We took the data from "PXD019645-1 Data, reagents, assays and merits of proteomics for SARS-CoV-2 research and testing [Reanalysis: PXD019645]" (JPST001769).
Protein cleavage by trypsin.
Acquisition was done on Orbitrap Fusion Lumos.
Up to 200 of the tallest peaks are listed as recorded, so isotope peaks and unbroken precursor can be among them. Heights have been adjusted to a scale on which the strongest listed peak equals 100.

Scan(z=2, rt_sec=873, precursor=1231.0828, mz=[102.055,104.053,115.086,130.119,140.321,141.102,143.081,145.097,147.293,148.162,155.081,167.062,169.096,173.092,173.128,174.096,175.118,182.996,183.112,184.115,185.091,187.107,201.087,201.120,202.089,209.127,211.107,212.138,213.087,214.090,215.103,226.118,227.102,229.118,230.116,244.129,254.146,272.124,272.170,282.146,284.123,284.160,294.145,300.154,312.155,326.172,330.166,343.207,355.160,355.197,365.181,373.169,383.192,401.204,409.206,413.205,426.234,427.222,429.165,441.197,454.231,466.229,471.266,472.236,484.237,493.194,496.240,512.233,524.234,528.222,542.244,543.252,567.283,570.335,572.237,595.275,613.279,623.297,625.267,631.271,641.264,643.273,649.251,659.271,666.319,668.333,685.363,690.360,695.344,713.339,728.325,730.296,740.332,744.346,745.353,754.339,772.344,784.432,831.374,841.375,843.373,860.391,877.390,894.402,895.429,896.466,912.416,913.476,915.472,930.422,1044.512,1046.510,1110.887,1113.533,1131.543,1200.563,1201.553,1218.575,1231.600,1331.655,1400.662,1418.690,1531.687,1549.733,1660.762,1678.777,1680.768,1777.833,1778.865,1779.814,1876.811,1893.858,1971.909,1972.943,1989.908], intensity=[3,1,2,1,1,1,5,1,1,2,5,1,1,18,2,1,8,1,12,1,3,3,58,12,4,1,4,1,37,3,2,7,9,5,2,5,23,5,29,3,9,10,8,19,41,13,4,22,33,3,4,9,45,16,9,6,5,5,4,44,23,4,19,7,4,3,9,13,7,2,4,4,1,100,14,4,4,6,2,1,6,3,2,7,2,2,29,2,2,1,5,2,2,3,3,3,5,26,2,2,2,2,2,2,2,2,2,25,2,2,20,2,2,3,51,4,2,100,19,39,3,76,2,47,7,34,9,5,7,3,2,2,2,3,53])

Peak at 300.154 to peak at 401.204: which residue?
Between the peaks lies a gap of 101.050, matching threonine (T), for which the residue mass is 101.048.

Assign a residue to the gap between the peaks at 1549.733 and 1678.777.
Difference 129.044, in line with glutamate (E) (residue mass 129.043).

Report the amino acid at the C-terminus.
R, that is, arginine.

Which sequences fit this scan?
1. AEVTAPDVEMSLSSMEVDVQAPR (prob. 99%)

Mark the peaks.
102.055 (imm E); 104.053 (imm M); 141.102 (int(AP-CO)); 169.096 (int(AP)); 173.092 (a2); 174.096 (a2 13C); 175.118 (y1); 185.091 (int(PD-CO)); 187.107 (int(DV-CO)); 201.087 (b2); 202.089 (b2 13C); 211.107 (int(EV-H2O)); 213.087 (int(PD)); 214.090 (int(PD) 13C); 215.103 (int(DV)); 229.118 (int(EV)); 272.170 (y2); 282.146 (b3-H2O); 284.123 (int(APD)); 300.154 (b3); 312.155 (int(PDV)); 330.166 (int(EVT)); 343.207 (y3); 383.192 (b4-H2O); 401.204 (b4); 441.197 (int(PDVE)); 454.231 (b5-H2O); 471.266 (y4); 472.236 (b5); 570.335 (y5); 572.237 (int(PDVEM)); 659.271 (int(PDVEMS)); 666.319 (b7-H2O); 668.333 (y6-NH3); 685.363 (y6); 784.432 (y7); 831.374 (y15-NH3^2); 912.416 (b9); 913.476 (y8); 1044.512 (y9); 1113.533 (y10-H2O); 1131.543 (y10); 1200.563 (y11-H2O); 1218.575 (y11); 1331.655 (y12); 1400.662 (y13-H2O); 1418.690 (y13); 1549.733 (y14); 1660.762 (y15-H2O); 1678.777 (y15); 1777.833 (y16); 1971.909 (y18-H2O); 1989.908 (y18)

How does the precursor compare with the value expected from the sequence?
We calculate m/z 1231.0829, so the error is -0.1 ppm.

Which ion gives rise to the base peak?
At m/z 570.335 the ion is y5, which denotes the last 5 residues (VQAPR), charge 1+.

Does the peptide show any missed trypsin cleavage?
Missed cleavages: none.